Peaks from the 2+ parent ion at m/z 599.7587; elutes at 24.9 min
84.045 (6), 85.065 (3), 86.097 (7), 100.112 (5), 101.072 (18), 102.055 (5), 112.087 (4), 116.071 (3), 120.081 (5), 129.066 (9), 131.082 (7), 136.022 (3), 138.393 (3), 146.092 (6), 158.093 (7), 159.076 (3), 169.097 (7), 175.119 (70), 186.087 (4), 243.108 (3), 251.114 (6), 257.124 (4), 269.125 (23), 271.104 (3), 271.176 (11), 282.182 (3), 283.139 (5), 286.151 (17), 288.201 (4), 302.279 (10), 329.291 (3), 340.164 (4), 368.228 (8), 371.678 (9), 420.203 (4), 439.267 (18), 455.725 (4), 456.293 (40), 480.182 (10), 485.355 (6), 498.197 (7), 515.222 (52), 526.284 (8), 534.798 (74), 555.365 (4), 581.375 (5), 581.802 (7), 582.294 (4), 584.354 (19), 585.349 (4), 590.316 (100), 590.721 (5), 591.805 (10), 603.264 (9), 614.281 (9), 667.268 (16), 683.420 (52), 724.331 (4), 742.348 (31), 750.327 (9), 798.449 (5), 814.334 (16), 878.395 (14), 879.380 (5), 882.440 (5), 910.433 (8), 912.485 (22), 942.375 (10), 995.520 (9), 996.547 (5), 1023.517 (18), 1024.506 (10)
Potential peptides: {"AGQGAFGNM(ox)C(pam)R": 0.35}
Neutral mass: 1197.503 Da
Peaks accounted for: 175.12 (y1+), 515.22 (b6-NH3+), 101.07 (a2+), 814.33 (y6+), 667.27 (y5+), 878.40 (y8-CH4SO+), 603.26 (y5-CH4SO+), 129.07 (b2+), 158.09 (y1-NH3+), 84.05 (imm(Q-NH3)), 120.08 (imm(F)), 112.09 (imm(R-NH3)), 257.12 (b3+), 243.11 (internal-GQG)

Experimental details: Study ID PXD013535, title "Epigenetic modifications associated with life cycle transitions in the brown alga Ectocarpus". Derived from Ectocarpus siliculosus. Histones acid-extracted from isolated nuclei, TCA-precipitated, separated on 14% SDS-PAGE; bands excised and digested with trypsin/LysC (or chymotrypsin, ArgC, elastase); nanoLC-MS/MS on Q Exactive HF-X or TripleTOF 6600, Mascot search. The sample: strain: Ec32; material: histones from isolated nuclei; extract: acid-extracted histones, SDS-PAGE gel band, protease digest. The protein sample was treated with trypsin for digestion. Fragmentation: HCD; instrument: Q Exactive HF-X.